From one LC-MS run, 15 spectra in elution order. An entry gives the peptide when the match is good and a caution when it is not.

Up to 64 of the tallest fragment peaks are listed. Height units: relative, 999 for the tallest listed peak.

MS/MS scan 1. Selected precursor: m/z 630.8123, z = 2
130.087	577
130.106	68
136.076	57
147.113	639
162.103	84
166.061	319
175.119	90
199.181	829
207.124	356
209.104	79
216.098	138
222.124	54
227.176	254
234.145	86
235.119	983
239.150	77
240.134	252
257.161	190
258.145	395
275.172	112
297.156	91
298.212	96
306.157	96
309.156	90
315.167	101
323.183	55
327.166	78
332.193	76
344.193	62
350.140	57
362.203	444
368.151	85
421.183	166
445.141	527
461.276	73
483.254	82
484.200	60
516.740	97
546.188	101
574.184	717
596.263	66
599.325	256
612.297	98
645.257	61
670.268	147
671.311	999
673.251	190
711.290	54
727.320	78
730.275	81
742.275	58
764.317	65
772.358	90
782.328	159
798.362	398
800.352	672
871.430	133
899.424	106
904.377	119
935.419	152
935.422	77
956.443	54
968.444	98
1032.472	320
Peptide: LLPHADEVSQK and an aluminium ion in place of three protons (+23.958 Da), position not fixed by the fragments 90%
Annotated peaks: 147.113: y1+, 275.172: y2+, 362.203: y3+, 461.276: y4+, 227.176: b2+, 671.311: b6+, 800.352: b7+, 899.424: b8+, 130.087: y1-NH3+, 257.161: y2-H2O+, 258.145: y2-NH3+, 344.193: y3-H2O+, 711.290: y6-H2O+, 968.444: b9-H2O+, 199.181: a2+, 772.358: a7+, 871.430: a8+, 207.124: PH-CO internal, 209.104: HA internal, 216.098: SQ internal, 235.119: PH internal, 297.156: VSQ-H2O internal, 306.157: PHA internal, 315.167: VSQ internal, 445.141: PHAD(+23.96) internal, 574.184: PHAD(+23.96)E internal, 673.251: PHAD(+23.96)EV internal

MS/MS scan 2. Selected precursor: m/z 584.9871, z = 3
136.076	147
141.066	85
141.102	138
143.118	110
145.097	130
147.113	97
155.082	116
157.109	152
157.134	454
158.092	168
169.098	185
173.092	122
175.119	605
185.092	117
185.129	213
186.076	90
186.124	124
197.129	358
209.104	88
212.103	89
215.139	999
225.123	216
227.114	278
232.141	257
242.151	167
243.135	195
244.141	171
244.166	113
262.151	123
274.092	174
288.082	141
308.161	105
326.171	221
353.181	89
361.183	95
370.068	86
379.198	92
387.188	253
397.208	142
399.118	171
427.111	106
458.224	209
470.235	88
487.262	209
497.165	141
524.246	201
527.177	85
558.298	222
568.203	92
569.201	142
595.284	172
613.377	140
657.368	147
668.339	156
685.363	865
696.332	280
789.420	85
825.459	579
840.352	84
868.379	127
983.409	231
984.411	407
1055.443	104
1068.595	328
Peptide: RNVLSDSRPAVAPGSAR 90%
Molecular formula: C72H125N27O24 | Residues whose order the peaks leave open: R1-D6, S7-R8, P9-A10, P13-A16
Annotated peaks: 175.119: y1+, 487.262: y5+, 558.298: y6+, 657.368: y7+, 825.459: y9+, 1068.595: y11+, 685.363: b6+, 157.109: y1-H2O+, 158.092: y1-NH3+, 470.235: y5-NH3+, 668.339: b6-NH3+, 242.151: AVA internal

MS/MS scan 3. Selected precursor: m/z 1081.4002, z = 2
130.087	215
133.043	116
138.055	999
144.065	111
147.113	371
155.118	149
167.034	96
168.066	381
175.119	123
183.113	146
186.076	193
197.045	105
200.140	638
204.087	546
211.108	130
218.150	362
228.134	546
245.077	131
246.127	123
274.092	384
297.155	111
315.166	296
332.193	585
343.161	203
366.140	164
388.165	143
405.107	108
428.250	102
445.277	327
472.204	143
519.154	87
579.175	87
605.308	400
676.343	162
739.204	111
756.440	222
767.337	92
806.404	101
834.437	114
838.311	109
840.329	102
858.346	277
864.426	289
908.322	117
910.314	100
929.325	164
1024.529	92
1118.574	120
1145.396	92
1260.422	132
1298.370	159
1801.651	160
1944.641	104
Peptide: NLDEC(+57.02)C(+57.02)HSEDSTAC(+57.02)LNAK with a calcium ion in place of two protons (+37.947 Da); the site is not settled 90%
Annotated peaks: 147.113: y1+, 218.150: y2+, 332.193: y3+, 445.277: y4+, 605.308: y5+, 676.343: y6+, 864.426: y8+, 910.314: y15++, 228.134: b2+, 343.161: b3+, 472.204: b4+, 929.325: b7+, 1145.396: b9+, 1298.370: b10+, 1944.641: b16+, 130.087: y1-NH3+, 428.250: y4-NH3+, 211.108: b2-NH3+, 200.140: a2+, 315.166: a3+, 245.077: DE internal, 388.165: C(+57.02)LN internal, 405.107: DEC(+57.02) internal, 133.043: C(cam) immonium

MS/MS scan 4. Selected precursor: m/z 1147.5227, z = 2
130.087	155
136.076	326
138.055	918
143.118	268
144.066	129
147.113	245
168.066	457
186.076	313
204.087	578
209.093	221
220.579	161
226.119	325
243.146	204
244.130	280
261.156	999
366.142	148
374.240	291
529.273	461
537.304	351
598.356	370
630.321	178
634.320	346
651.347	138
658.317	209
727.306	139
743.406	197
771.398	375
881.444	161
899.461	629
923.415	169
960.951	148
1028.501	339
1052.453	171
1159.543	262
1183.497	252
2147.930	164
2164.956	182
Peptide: AVSDRELQEMSTQGSNYINK, carrying an aluminium ion in place of three protons (+23.958 Da) at an undetermined site 90%
Annotated peaks: 147.113: y1+, 261.156: y2+, 374.240: y3+, 537.304: y4+, 651.347: y5+, 529.273: b5+, 658.317: b6+, 771.398: b7+, 899.461: b8+, 1052.453: b9+, 1183.497: b10+, 2147.930: b19+, 130.087: y1-NH3+, 243.146: y2-H2O+, 244.130: y2-NH3+, 634.320: y5-NH3+, 881.444: b8-H2O+, 143.118: a2+, 630.321: a6+, 743.406: a7+, 136.076: Y immonium

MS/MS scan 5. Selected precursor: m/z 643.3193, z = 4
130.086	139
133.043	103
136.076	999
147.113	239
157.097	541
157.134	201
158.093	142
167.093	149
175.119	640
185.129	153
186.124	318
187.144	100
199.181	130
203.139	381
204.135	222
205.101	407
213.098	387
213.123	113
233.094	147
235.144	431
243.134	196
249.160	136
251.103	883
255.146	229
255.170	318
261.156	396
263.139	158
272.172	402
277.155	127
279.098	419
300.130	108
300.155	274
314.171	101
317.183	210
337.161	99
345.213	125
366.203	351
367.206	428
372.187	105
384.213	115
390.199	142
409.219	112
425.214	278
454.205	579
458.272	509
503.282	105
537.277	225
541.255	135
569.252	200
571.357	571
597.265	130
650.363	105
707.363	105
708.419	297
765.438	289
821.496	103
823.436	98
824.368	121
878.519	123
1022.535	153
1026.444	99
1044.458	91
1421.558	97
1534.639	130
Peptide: TMQAHPYNTLGGSGNYLH(+57.02)LSVPR 70%
Annotated peaks: 175.119: y1+, 272.172: y2+, 186.124: y3++, 458.272: y4+, 571.357: y5+, 765.438: y6+, 878.519: y7+, 707.363: y13++, 233.094: b2+, 569.252: b5+, 1044.458: b9+, 158.093: y1-NH3+, 255.146: y2-NH3+, 1026.444: b9-H2O+, 205.101: a2+, 541.255: a5+, 337.161: QAH internal, 136.076: Y immonium

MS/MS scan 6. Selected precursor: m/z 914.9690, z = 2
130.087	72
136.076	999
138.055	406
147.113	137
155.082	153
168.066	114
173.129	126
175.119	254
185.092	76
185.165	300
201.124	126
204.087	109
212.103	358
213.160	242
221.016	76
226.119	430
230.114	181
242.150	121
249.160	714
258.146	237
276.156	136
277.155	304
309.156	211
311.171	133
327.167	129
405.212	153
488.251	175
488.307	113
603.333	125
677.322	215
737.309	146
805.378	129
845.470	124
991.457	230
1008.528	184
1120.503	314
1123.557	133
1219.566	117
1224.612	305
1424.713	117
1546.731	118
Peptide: YLQTVTDYGK(+57.02)DLVEK 70%
Annotated peaks: 147.113: y1+, 276.156: y2+, 488.307: y4+, 603.333: y5+, 845.470: y7+, 1008.528: y8+, 1123.557: y9+, 1224.612: y10+, 1424.713: y12+, 277.155: b2+, 405.212: b3+, 130.087: y1-NH3+, 258.146: y2-H2O+, 488.251: b4-H2O+, 249.160: a2+, 173.129: TV-CO internal, 185.165: LV-CO internal, 201.124: TV internal, 212.103: QT-H2O internal, 213.160: LV internal, 230.114: QT internal, 242.150: LQ internal, 136.076: Y immonium

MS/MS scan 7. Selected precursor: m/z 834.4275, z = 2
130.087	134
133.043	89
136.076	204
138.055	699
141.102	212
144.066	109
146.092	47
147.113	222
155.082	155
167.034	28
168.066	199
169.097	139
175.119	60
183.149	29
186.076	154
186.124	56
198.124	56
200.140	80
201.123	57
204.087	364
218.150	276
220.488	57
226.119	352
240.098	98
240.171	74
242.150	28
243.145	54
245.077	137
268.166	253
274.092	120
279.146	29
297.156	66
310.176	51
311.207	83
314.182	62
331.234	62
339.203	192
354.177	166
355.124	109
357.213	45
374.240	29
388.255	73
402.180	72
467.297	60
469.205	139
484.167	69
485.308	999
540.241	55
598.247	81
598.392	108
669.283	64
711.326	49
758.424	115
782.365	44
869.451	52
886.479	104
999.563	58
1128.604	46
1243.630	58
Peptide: APQQDEIQC(+57.02)LPGLAK 99%
Molecular formula: C71H118N20O24S | Residues whose order the peaks leave open: A1-P2
Annotated peaks: 147.113: y1+, 218.150: y2+, 331.234: y3+, 388.255: y4+, 485.308: y5+, 598.392: y6+, 758.424: y7+, 886.479: y8+, 999.563: y9+, 1128.604: y10+, 1243.630: y11+, 169.097: b2+, 297.156: b3+, 540.241: b5+, 669.283: b6+, 782.365: b7+, 130.087: y1-NH3+, 200.140: y2-H2O+, 201.123: y2-NH3+, 869.451: y8-NH3+, 279.146: b3-H2O+, 141.102: a2+, 242.150: GLA internal, 268.166: LPG internal, 339.203: PGLA internal, 354.177: PQQ internal, 402.180: IQC(+57.02) internal, 469.205: PQQD internal, 598.247: PQQDE internal, 711.326: PQQDEI internal, 133.043: C(cam) immonium

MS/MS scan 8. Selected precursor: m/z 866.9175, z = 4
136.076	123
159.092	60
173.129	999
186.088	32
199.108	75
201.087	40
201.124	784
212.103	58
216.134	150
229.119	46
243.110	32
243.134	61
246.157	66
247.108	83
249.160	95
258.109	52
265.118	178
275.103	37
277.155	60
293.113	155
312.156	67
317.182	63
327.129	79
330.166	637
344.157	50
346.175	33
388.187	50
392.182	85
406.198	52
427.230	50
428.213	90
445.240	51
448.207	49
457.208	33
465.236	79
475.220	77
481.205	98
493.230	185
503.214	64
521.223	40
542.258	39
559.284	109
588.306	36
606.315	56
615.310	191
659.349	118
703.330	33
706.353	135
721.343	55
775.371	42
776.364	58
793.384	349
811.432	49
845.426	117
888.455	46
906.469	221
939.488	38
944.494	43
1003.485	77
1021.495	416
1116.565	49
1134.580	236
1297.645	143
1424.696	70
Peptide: RESLEPVQEAGGQAEAEGEAPGPGGDVWGQVEAR picked at isotope +2 90%
Molecular formula: C145H224N44O55 | Residues whose order the peaks leave open: R1-E5, P6-V7, E9-A20, P21-D26, G29-E32, A33-R34
Annotated peaks: 246.157: y2+, 659.349: y6+, 845.426: y7+, 944.494: y8+, 1424.696: y14+, 615.310: b5+, 811.432: b7+, 939.488: b8+, 159.092: W immonium

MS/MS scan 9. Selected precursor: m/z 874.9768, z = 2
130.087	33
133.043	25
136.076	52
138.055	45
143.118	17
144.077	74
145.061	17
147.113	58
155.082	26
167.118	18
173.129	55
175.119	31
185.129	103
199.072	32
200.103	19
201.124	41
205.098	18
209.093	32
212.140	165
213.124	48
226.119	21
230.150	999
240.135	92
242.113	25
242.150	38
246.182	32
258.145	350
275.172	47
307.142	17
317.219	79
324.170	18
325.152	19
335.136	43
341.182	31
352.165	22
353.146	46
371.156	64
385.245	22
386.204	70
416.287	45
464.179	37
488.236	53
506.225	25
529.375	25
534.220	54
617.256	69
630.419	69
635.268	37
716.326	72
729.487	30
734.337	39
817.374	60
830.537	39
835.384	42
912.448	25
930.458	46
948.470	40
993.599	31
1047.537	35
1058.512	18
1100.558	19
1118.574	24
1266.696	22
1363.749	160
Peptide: (+57.02)-SLQPGSEYTVTLVAVK 90%
Molecular formula: C78H129N19O26 | Residues whose order the peaks leave open: G5-E7
Annotated peaks: 147.113: y1+, 246.182: y2+, 317.219: y3+, 416.287: y4+, 529.375: y5+, 630.419: y6+, 729.487: y7+, 830.537: y8+, 993.599: y9+, 1266.696: y12+, 1363.749: y13+, 145.061: b1+, 258.145: b2+, 386.204: b3+, 130.087: y1-NH3+, 240.135: b2-H2O+, 230.150: a2+, 155.082: PG internal, 173.129: TV-CO internal, 201.124: TV internal, 226.119: QP internal, 242.113: PGS internal, 242.150: LQ internal, 371.156: PGSE internal, 385.245: TLVA internal, 534.220: PGSEY internal, 635.268: PGSEYT internal, 136.076: Y immonium

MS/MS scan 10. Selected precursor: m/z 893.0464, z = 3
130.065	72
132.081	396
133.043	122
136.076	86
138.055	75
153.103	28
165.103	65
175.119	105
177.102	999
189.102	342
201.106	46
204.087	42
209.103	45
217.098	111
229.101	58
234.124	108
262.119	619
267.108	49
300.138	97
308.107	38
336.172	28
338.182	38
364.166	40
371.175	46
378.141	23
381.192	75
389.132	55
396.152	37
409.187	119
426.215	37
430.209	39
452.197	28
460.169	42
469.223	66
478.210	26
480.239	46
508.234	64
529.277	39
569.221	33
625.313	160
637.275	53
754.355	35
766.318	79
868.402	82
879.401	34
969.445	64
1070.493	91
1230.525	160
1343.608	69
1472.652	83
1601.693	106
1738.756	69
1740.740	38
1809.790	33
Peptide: (+57.02)-FGFC(+57.02)PMAAHEEIC(+57.02)TTNEGVMYR 75%
Annotated peaks: 175.119: y1+, 338.182: y2+, 469.223: y3+, 625.313: y5+, 754.355: y6+, 868.402: y7+, 969.445: y8+, 1070.493: y9+, 1230.525: y10+, 1343.608: y11+, 1472.652: y12+, 1601.693: y13+, 1738.756: y14+, 1809.790: y15+, 262.119: b2+, 409.187: b3+, 569.221: b4+, 452.197: y3-NH3+, 177.102: a1+, 234.124: a2+, 381.192: a3+, 201.106: PM-CO internal, 209.103: AH internal, 229.101: PM internal, 267.108: HE internal, 300.138: PMA internal, 308.107: FC(+57.02) internal, 371.175: PMAA internal, 378.141: HEE-H2O internal, 389.132: C(+57.02)PM internal, 396.152: HEE internal, 460.169: C(+57.02)PMA internal, 508.234: PMAAH internal, 637.275: PMAAHE internal, 133.043: C(cam) immonium, 136.076: Y immonium

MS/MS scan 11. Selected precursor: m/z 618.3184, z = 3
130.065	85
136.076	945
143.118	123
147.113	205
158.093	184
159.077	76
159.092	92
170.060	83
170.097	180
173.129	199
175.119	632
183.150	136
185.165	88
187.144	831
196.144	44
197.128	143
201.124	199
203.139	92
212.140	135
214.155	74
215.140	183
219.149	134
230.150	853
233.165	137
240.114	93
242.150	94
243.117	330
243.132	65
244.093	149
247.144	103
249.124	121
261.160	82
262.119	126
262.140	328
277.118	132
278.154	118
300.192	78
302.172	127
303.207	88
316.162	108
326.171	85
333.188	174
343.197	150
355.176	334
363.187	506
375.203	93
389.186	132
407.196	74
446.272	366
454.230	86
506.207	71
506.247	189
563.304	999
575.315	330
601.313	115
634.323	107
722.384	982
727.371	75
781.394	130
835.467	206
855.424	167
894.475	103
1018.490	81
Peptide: GN(+0.98)TKPIDQYIFELSAR 90%
Molecular formula: C83H129N21O27 | Residues whose order the peaks leave open: G1-Q8, S14-A15
Annotated peaks: 175.119: y1+, 333.188: y3+, 446.272: y4+, 575.315: y5+, 722.384: y6+, 835.467: y7+, 855.424: b8+, 1018.490: b9+, 158.093: y1-NH3+, 316.162: y3-NH3+, 355.176: b7-H2O++, 326.171: PID internal, 454.230: PIDQ internal, 136.076: Y immonium

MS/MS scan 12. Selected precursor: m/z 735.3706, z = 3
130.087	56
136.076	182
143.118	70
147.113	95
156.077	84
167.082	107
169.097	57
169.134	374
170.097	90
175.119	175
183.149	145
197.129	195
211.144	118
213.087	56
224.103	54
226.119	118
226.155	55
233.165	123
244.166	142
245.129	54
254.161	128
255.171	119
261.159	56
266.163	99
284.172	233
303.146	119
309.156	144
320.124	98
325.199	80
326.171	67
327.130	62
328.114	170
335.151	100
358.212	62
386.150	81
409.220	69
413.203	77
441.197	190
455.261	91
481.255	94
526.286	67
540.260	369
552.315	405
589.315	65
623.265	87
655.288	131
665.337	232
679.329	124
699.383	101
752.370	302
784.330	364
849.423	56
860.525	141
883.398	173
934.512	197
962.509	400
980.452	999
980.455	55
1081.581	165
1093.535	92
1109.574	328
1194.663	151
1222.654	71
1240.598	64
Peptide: RPAPQDSPIFLPVEDMSFR picked at isotope +2 90%
Molecular formula: C99H152N26O29S | Residues whose order the peaks leave open: R1-P2, P4-D6, S17-F18
Annotated peaks: 175.119: y1+, 409.220: y3+, 540.260: y4+, 655.288: y5+, 784.330: y6+, 883.398: y7+, 980.452: y8+, 1093.535: y9+, 1240.598: y10+, 254.161: b2+, 325.199: b3+, 665.337: b6+, 752.370: b7+, 849.423: b8+, 962.509: b9+, 1109.574: b10+, 1222.654: b11+, 934.512: a9+, 1081.581: a10+, 1194.663: a11+, 169.097: PA internal, 169.134: PV-CO internal, 183.149: PI-CO internal, 197.129: PV internal, 211.144: PI internal, 226.119: PQ internal, 233.165: IF-CO internal, 261.159: IF internal, 326.171: PVE internal, 358.212: PIF internal, 413.203: DSPI internal, 441.197: PVED internal

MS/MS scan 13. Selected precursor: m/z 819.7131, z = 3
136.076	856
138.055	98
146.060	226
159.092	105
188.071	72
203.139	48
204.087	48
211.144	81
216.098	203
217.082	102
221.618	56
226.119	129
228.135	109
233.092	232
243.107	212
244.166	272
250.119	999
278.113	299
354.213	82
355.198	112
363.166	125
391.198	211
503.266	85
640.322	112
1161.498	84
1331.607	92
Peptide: NYINQYSEIAVQMMMHMQPK picked at isotope +1 85%
Molecular formula: C106H166N28O31S4 | Residues whose order the peaks leave open: N1-Y2, N4-I9, A10-V11, Q12-M15, M17-Q18, P19-K20
Annotated peaks: 244.166: y2+, 503.266: y4+, 640.322: y5+, 1161.498: y9+, 1331.607: y11+, 278.113: b2+, 391.198: b3+, 354.213: y3-H2O+, 355.198: y3-NH3+, 250.119: a2+, 217.082: SE internal, 226.119: QP internal, 228.135: IN internal, 243.107: NQ internal, 136.076: Y immonium

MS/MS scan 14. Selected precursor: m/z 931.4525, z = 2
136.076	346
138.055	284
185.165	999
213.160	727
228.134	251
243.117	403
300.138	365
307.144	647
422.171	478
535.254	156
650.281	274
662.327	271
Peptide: VLMSVQYFLEDIDC(+57.02)K picked at isotope +2 90%
Molecular formula: C83H130N18O26S2 | Residues whose order the peaks leave open: V1-L2, M3-E10, C14-K15
Annotated peaks: 307.144: y2+, 422.171: y3+, 535.254: y4+, 650.281: y5+, 213.160: b2+, 185.165: a2+, 228.134: VQ internal, 136.076: Y immonium

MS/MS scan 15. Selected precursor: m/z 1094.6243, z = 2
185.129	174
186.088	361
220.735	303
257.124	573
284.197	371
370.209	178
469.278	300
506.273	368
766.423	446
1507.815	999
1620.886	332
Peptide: GQALVVLPLTITTDFIPSFR 90%
Molecular formula: C103H166N24O28 | Residues whose order the peaks leave open: G1-Q2, V6-L7, P8-D14, F15-I16, P17-R20
Annotated peaks: 506.273: y4+, 766.423: y6+, 1507.815: y13+, 186.088: b2+, 257.124: b3+, 370.209: b4+, 469.278: b5+, 185.129: AL internal, 284.197: ALV internal

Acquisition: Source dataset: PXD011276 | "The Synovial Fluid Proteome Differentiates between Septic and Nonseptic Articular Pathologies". The sample analysed here came from Equus caballus. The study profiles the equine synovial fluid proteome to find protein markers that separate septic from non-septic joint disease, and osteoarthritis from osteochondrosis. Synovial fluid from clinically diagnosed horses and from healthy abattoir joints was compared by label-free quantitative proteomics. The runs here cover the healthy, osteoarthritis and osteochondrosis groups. Sample conditions: material: synovial fluid; health: healthy; collection: post mortem, abattoir; extract: ProteoMiner low-abundance protein enrichment, on-bead tryptic digest. Protease used: trypsin. What were the spectra measured on? Q Exactive.